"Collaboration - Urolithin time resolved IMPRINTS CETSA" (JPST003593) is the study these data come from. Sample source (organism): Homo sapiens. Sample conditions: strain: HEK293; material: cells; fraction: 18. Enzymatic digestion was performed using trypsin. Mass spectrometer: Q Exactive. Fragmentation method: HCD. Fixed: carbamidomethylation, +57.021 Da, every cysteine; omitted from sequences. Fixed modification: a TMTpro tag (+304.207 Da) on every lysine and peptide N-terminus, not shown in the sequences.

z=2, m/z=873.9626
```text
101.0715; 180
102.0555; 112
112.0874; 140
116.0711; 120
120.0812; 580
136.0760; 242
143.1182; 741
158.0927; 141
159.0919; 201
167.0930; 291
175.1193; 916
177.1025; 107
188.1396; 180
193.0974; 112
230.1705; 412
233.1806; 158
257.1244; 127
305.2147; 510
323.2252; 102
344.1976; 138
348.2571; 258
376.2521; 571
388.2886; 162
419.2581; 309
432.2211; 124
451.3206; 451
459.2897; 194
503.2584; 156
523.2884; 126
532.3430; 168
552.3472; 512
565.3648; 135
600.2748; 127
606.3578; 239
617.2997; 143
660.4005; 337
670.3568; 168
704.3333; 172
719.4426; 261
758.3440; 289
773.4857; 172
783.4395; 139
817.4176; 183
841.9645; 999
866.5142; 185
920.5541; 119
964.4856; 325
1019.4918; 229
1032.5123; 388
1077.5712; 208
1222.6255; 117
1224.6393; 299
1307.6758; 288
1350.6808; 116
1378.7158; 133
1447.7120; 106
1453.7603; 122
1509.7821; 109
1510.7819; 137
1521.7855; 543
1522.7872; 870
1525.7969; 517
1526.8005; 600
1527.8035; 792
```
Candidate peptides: {"AM[+15.9949]FIFLSNAGAER": "99%"}
Modified residues: oxidation on M2; Formula: C72[13C]7H124N18[15N]2O22S; Theoretical neutral mass: 1745.9095 Da; Precursor error: +0.6 ppm; Bonds covered: 10 of 12; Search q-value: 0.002; Source protein: Torsin-1A (TOR1A, O14656); Residues: 201-213; Stretches of unproven order: G10-E12
What each peak is:
- 841.96: precursor-CH4SO++
- 175.12: y1
- 120.08: F immonium
- 376.25: b1
- 305.21: intact tag
- 964.49: y9
- 1224.64: y11
- 1307.68: y12-CH4SO
- 719.44: b4-CH4SO
- 348.26: a1
- 606.36: b3-CH4SO
- 1077.57: y10
- 459.29: b2-CH4SO
- 866.51: b5-CH4SO
- 817.42: y8
- 704.33: y7
- 670.36: b3
- 503.26: y5
- 617.30: y6
- 158.09: y1-NH3
- 112.09: R-NH3 immonium
- 783.44: b4
- 600.27: y6-NH3
- 523.29: b2
- 432.22: y4
- 102.06: E immonium